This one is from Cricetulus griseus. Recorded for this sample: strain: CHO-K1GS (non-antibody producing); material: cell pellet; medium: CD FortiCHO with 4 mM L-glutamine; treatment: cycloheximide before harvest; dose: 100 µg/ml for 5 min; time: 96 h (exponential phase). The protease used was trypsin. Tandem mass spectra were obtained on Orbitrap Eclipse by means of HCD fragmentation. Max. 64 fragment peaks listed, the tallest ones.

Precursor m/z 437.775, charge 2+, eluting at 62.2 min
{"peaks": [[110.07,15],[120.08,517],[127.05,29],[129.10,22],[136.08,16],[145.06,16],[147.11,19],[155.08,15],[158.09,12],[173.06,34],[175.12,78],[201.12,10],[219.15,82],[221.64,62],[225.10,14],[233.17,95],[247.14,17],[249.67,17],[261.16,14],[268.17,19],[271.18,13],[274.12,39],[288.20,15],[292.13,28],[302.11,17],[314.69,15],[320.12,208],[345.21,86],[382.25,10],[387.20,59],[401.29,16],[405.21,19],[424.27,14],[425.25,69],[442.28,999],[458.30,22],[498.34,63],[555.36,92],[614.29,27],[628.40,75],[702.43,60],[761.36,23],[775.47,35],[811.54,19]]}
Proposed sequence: VFGILPTK (confidence 99%)
Modifications: none; Formula: C43H71N9O10; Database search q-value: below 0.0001; Neutral mass: 873.535 Da; Stretches of unproven order: G3-I4, P6-T7
Fragment annotation: 120.08 is F immonium, 129.10 is y1-H2O, 147.11 is y1, 219.15 is a2, 247.14 is b2, 345.21 is y3, 458.30 is y4, 628.40 is y6, 775.47 is y7
Looks chimeric with: GDFIPGLR (2+), giving 173.06 is b2, 175.12 is y1, 288.20 is y2, 320.12 is b3, 442.28 is y4, 555.36 is y5, 702.43 is y6